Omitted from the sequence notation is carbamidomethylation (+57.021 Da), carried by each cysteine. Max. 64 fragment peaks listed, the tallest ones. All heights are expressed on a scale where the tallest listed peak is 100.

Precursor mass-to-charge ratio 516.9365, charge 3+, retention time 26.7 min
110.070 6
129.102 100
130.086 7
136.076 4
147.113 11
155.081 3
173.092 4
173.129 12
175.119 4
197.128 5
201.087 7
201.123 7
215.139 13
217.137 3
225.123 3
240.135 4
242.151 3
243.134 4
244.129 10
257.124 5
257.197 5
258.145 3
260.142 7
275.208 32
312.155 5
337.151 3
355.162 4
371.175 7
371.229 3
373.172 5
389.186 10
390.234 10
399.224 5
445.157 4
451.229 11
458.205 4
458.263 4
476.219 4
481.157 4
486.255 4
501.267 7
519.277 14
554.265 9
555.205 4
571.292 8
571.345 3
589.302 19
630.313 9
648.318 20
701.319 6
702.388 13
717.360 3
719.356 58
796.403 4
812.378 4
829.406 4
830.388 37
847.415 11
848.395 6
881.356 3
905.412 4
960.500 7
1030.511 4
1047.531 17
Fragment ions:
y1-H2O: 129.102
y1-NH3: 130.086
y1: 147.113
AE-CO internal: 173.092
IS-CO internal: 173.129
AE internal: 201.087
IS internal: 201.123
EI-CO internal: 215.139
EI-H2O internal: 225.123
KE-H2O internal: 240.135
LQ internal: 242.151
EI internal: 243.134
DK internal: 244.129
y2-H2O: 257.197
KE internal: 258.145
b2: 260.142
y2: 275.208
EDK-H2O internal: 355.162
b3-H2O: 371.175
KEI internal: 371.229
EDK internal: 373.172
b3: 389.186
y3: 390.234
AEED internal: 445.157
KEIS internal: 458.263
y4-H2O: 501.267
y4: 519.277
b5-H2O: 571.292
b5: 589.302
y5-H2O: 630.313
y5: 648.318
b6: 702.388
y6: 719.356
y7-H2O: 829.406
y7-NH3: 830.388
y7: 847.415
y8: 960.500
y9: 1047.531
Proposed peptide: MKEISLQAEEDKK, very high, 99%
Modifications: none
Chemical formula: C65H113N17O24S
Monoisotopic mass: 1547.7865 Da
Precursor error: +0.7 ppm
Explained intensity: 81%
Cleavages seen: 11 of 12
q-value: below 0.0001
Measured neutral mass: 1547.788 Da
Order not fixed by the main ion series: M1-K2

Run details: Species of origin: Schistosoma mansoni. Sample details: material: esophageal fragment; time: adult, 45 days after mouse infection. enzyme=trypsin.